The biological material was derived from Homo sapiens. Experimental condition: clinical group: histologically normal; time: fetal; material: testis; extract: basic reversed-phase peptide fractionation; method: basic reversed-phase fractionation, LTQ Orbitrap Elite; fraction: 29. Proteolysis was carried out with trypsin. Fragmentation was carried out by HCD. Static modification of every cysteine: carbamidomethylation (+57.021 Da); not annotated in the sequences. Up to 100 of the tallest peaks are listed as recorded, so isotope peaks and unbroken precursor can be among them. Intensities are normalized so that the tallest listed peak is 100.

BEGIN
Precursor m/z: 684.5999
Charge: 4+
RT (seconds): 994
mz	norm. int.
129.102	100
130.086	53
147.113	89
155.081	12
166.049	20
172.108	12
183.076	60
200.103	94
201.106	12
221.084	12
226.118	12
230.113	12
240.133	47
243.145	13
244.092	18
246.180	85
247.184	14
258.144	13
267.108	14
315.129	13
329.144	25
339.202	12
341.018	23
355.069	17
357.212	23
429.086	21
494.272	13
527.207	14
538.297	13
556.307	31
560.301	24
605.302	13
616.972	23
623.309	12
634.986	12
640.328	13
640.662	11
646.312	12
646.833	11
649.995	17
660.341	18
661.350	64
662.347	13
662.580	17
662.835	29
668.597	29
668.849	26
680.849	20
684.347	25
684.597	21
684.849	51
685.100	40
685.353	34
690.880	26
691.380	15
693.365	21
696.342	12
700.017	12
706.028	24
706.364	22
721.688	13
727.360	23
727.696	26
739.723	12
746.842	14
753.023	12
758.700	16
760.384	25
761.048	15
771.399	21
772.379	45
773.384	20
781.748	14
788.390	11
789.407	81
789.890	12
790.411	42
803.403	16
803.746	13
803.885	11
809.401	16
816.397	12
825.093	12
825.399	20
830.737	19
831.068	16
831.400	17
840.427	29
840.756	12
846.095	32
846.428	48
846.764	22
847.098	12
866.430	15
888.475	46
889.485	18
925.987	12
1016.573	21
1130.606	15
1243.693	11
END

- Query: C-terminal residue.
  Lysine, written K.

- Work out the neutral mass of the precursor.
  Computed: 2734.370 Da. Method: (m/z − 1.00728) × 4.

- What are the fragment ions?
  129.102 → y1-18
130.086 → y1-17
147.113 → y1
172.108 → a2
183.076 → b2-17
200.103 → b2
201.106 → b2 M+1
230.113 → internal-QT
240.133 → internal-EK-18
243.145 → internal-NK
244.092 → internal-NE
246.180 → y2
247.184 → y2 M+1
258.144 → internal-EK
267.108 → internal-HE
315.129 → internal-ANE
329.144 → b3
357.212 → y3-18
494.272 → internal-EKVH
538.297 → b5-18
556.307 → b5
560.301 → y5
661.350 → y6
662.347 → y6 M+1
668.597 → precursor-64(4+)
668.849 → precursor-64(4+) M+1
684.597 → precursor(4+)
684.849 → precursor(4+) M+1
685.100 → precursor(4+) M+2
685.353 → precursor(4+) M+3
690.880 → y12(2+)
691.380 → y12(2+) M+1
693.365 → b6
727.360 → y18(3+)
727.696 → y18(3+) M+1
746.842 → b12(2+)
760.384 → y19(3+)
771.399 → y7-18
772.379 → y7-17
773.384 → y7-17 M+1
789.407 → y7
790.411 → y7 M+1
830.737 → b21(3+)
831.068 → b21(3+) M+1
831.400 → b21(3+) M+2
846.095 → y21(3+)
846.428 → y21(3+) M+1
846.764 → y21(3+) M+2
847.098 → y21(3+) M+3
888.475 → y8
889.485 → y8 M+1
1016.573 → y9
1130.606 → y10
1243.693 → y11

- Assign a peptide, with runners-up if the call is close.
  1) AQEKVHEM[Oxidation]EKEHLNKVQTANEVK (confidence 99%)

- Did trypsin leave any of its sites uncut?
  After K4, K10 and K15; 3 in total.

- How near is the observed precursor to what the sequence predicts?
  m/z calculated: 684.6000. Resulting error: -0.1 ppm.